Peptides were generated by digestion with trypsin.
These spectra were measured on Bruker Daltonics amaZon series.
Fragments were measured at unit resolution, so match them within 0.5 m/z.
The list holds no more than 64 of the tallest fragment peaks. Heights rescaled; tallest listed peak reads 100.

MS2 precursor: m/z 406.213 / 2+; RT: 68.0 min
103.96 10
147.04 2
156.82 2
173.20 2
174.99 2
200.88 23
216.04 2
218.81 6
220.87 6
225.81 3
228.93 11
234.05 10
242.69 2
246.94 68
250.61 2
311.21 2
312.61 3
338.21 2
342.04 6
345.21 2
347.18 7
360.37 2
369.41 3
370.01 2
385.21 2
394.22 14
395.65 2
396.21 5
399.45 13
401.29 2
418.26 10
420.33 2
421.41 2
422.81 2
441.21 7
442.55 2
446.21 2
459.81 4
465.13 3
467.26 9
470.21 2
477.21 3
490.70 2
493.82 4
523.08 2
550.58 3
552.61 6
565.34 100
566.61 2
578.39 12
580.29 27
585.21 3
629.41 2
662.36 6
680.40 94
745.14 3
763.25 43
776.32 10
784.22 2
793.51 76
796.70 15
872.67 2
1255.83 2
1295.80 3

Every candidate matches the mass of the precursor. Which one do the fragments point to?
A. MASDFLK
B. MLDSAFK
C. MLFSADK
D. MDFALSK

D: MDFALSK. The counts of b and y ions that match are 3 for A, 3 for B, 4 for C and 10 for D.

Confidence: 99%
Ions assigned: y1 (147.04), y2 (234.05), y3 (347.18), y4 (418.26), y5 (565.34), y6 (680.40), b2 (246.94), b3 (394.22), b4 (465.13), b5 (578.39), y2-H2O (216.04), y4-NH3 (401.29), y4-H2O^2+ (200.88), y6-H2O (662.36), b2-H2O (228.93)